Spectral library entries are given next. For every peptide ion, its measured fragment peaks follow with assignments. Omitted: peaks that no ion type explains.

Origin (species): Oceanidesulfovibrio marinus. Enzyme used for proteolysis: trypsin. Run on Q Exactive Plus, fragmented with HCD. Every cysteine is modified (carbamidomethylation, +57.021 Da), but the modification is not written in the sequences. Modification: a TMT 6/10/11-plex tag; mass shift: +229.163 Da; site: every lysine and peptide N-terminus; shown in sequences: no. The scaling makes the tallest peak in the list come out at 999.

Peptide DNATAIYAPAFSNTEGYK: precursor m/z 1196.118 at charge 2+
1342.6838: 999 = y10
815.4453: 994 = b6
1049.5461: 980 = b8
702.3611: 879 = b5
978.5087: 748 = b7
596.3597: 565 = y3
1576.7841: 407 = y12
376.2748: 396 = y1
631.3243: 391 = b4
1413.7197: 358 = y11
230.1699: 321 = whole tag
1187.6072: 316 = prec-NH3^2+
530.2762: 285 = b3
345.1964: 283 = b1
1027.5259: 194 = y7
459.2392: 183 = b2
1187.1085: 160 = prec-H2O^2+
1174.5946: 159 = y8
1689.8671: 152 = y13
725.4022: 134 = y4
502.2813: 112 = a3
787.4520: 107 = a6
539.3376: 106 = y2
684.3500: 103 = b5-H2O
826.4495: 101 = y5
940.4972: 90 = y6
1760.9045: 86 = y14
950.5128: 77 = a7
674.3655: 76 = a5
1217.6379: 62 = b10
1861.9480: 59 = y15
603.3300: 58 = a4
1245.6329: 56 = y9
1795.8719: 51 = b15
1021.5527: 43 = a8
1364.7050: 41 = b11
1325.6681: 38 = y10-NH3
2047.0371: 38 = y17
613.3153: 36 = b4-H2O
1324.6738: 32 = y10-H2O
431.2450: 29 = a2
1032.5171: 26 = b8-NH3
798.4219: 26 = b6-NH3
Est. probability: 99%

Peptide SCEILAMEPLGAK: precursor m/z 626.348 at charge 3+
504.3338: 999 = y3
714.4708: 855 = y5
903.4802: 636 = b6
376.2752: 540 = y1
719.3584: 502 = b4
268.1652: 464 = int(PLG)
357.7387: 463 = y5^2+
230.1700: 372 = whole tag
832.4426: 370 = b5
104.0532: 322 = immonium M
447.3123: 264 = y2
617.4173: 241 = y4
606.2746: 227 = b3
1163.5621: 204 = b8
1034.5205: 133 = b7
102.0554: 119 = immonium E
Est. probability: 99%

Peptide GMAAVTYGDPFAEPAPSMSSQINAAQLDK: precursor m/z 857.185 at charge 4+
1095.5322: 999 = b9
491.3016: 619 = y2
376.2748: 570 = y1
659.3737: 521 = b5
217.1331: 508 = int(PF-CO)
604.3857: 501 = y3
136.0755: 458 = immonium Y
803.4814: 349 = y5
732.4438: 343 = y4
988.5608: 328 = y7
760.4213: 321 = b6
245.1280: 317 = int(PF)
445.2071: 314 = int(PFAE)
316.1647: 306 = int(PFA)
560.3052: 244 = b4
943.9944: 216 = y16^2+
859.9493: 213 = y14^2+
874.5180: 154 = y6
230.1698: 150 = whole tag
437.1661: 146 = int(TYGD)
336.1183: 125 = int(YGD)
1101.6451: 121 = y8
742.4113: 120 = b6-H2O
923.4858: 115 = b7
980.5065: 113 = b8
169.0967: 106 = int(PA)
1539.7328: 104 = b13
618.2546: 98 = int(PSMSSQ)
357.7202: 83 = y4-H2O^2+
489.2685: 78 = b3
185.0917: 75 = int(PS)
201.0866: 74 = int(AE)
120.0807: 67 = immonium F
715.4208: 66 = y4-NH3
851.4412: 64 = y14-NH3^2+
1403.7681: 62 = y11
353.1812: 62 = int(PAPS)
905.4742: 60 = b7-H2O
141.1020: 60 = int(PA-CO)
403.1638: 60 = int(PSMS)
1316.7343: 58 = y10
Est. probability: 99%